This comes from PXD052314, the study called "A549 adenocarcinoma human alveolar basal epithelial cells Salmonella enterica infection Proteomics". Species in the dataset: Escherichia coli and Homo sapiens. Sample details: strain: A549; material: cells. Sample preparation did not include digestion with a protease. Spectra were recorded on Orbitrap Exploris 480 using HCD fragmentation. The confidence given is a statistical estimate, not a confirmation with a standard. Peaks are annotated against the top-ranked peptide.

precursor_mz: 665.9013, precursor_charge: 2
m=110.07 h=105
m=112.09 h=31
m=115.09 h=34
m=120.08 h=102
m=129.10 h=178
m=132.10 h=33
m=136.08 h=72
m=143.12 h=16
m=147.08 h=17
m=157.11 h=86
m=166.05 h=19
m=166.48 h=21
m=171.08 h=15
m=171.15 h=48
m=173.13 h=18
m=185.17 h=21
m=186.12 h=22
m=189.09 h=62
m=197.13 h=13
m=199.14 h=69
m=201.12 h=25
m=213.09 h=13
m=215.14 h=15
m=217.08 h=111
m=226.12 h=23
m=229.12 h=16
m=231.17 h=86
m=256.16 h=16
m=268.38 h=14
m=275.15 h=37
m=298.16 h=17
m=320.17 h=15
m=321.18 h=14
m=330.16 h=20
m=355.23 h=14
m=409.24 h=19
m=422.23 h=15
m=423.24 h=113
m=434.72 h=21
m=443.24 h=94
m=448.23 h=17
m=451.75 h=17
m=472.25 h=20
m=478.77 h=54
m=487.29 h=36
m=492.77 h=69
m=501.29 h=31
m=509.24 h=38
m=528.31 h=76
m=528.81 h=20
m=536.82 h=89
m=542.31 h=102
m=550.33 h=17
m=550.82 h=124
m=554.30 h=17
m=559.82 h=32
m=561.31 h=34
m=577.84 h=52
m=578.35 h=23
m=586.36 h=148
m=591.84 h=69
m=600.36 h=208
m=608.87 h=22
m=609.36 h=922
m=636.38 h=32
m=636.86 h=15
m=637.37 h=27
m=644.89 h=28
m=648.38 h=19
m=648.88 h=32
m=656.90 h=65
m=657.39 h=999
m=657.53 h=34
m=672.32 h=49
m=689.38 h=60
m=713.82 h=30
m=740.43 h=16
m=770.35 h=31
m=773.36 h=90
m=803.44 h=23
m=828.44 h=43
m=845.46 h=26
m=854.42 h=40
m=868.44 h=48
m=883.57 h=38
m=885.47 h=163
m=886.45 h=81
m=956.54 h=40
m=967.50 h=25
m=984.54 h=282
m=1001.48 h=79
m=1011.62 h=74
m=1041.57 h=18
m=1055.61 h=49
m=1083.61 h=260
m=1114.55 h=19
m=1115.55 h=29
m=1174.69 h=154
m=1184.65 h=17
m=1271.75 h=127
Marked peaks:
y1 132.10
y2 231.17
y8 883.57
y9 1011.62
y10 1174.69
b2 320.17
b3 448.23
b4 561.31
b5 689.38
b6++ 423.24
b7++ 451.75
b8++ 501.29
b9++ 550.82
b10++ 600.36
b6-NH3 828.44
b7-NH3 885.47
b7-NH3++ 443.24
b8-NH3 984.54
b8-NH3++ 492.77
b9-NH3 1083.61
b9-NH3++ 542.31
b10-NH3++ 591.84
precursor-H2O++ 656.90
precursor-NH3++ 657.39
int VV-CO 171.15
int VV 199.14
int GVV 256.16
int GVVV 355.23
immonium R-NH3 112.09
immonium Y 136.08
Leading candidate: RYQLQRGVVVL
Confidence: almost certain
Formula: C60H103N19O15; Theoretical neutral mass: 1329.7881 Da; Precursor error: -0.0 ppm; Matched intensity: 48%; Backbone bonds with an ion: 10 of 10; Precursor neutral mass: 1329.788 Da; Order taken from the database: none